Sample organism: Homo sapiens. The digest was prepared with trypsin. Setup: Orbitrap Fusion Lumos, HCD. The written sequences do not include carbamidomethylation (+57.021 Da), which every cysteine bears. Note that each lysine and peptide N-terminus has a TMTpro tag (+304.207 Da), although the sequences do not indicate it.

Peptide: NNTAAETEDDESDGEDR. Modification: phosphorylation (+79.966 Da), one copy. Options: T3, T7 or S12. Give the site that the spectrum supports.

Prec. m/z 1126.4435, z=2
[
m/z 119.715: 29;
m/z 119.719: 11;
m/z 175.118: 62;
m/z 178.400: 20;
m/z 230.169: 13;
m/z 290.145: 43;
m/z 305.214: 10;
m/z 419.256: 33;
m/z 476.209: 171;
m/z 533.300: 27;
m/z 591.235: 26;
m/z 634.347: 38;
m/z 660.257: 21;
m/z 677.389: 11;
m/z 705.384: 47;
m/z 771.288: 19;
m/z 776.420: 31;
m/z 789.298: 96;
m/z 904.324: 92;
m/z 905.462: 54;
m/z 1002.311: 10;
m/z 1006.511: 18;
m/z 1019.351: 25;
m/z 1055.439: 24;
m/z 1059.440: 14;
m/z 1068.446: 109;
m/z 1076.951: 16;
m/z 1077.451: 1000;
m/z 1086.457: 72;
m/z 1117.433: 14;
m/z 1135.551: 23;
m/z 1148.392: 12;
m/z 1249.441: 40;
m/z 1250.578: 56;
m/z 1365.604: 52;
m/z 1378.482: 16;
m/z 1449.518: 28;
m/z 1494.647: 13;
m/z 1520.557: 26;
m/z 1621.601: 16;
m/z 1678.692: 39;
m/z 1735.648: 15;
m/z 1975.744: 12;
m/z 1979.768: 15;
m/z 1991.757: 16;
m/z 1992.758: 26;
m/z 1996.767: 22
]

Result: site S12, NNTAAETEDDES(+79.97)DGEDR. The ions b8 at 1135.551, b9 at 1250.578 and b10 at 1365.604 fit S12 and not T7. Putting the modification on S12 matches b6 at 905.462, b9 at 1250.578 and b10 at 1365.604; putting it on T3 does not.

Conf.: 99%
Peak annotations: 175.118 y1 | 290.145 y2 | 305.214 intact tag | 419.256 b1 | 476.209 y4 | 533.300 b2 | 591.235 y5 | 634.347 b3 | 660.257 y6-H3PO4 | 677.389 a4 | 705.384 b4 | 776.420 b5 | 789.298 y7-H3PO4 | 904.324 y8-H3PO4 | 905.462 b6 | 1002.311 y8 | 1006.511 b7 | 1019.351 y9-H3PO4 | 1077.451 parent-H3PO4 2+ | 1117.433 parent-H2O 2+ | 1135.551 b8 | 1148.392 y10-H3PO4 | 1249.441 y11-H3PO4 | 1250.578 b9 | 1365.604 b10 | 1378.482 y12-H3PO4 | 1449.518 y13-H3PO4 | 1494.647 b11 | 1520.557 y14-H3PO4 | 1621.601 y15-H3PO4 | 1678.692 b13-H3PO4 | 1735.648 y16-H3PO4 | 1979.768 b16-H3PO4